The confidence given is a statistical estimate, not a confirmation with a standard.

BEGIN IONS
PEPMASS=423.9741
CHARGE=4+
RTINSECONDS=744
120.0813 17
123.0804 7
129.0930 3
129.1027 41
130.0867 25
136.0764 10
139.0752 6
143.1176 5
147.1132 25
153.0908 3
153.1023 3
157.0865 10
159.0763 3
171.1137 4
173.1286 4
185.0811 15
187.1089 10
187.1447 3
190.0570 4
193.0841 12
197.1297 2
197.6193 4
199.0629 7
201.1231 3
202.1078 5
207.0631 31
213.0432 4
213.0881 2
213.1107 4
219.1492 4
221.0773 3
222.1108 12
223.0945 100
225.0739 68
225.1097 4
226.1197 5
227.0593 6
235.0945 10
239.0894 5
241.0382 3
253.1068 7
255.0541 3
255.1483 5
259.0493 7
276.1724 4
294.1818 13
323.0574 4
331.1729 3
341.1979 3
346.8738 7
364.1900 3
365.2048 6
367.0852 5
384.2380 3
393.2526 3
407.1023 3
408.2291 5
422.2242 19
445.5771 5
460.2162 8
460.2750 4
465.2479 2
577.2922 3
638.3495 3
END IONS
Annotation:
147.1132,y1+
294.1818,y2+
393.2526,y3+
197.1297,y3++
638.3495,y6+
331.1729,b3+
460.2162,b4+
365.2048,b6++
422.2242,b7++
129.1027,y1-H2O+
130.0867,y1-NH3+
276.1724,y2-H2O+
157.0865,b3-H2O++
384.2380,internal IRN
120.0813,imm(F)
Proposed sequence: RSSEIRNPDGSTVFK
P(correct): 99%
PTMs: none
Elemental formula: C71H117N23O25
Bonds covered: 8 of 14
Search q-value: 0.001
From protein: Vitamin B12-dependent ribonucleotide reductase (nrdJ, A0A0K2GCN6)
Protein's organism: Nitrospira moscoviensis
Precursor neutral mass: 1691.867 Da
Order not shown by the fragments: R1-S3, I5-R6, P8-D9, G10-T12

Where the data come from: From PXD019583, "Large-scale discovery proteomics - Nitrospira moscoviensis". Sample species: Nitrospira moscoviensis. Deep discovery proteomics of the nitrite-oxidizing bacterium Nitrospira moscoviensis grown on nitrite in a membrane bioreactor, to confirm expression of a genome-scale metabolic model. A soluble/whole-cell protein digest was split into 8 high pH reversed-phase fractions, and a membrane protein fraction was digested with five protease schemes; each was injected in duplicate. Digestion enzyme: trypsin. Tandem mass spectra were obtained on Q Exactive.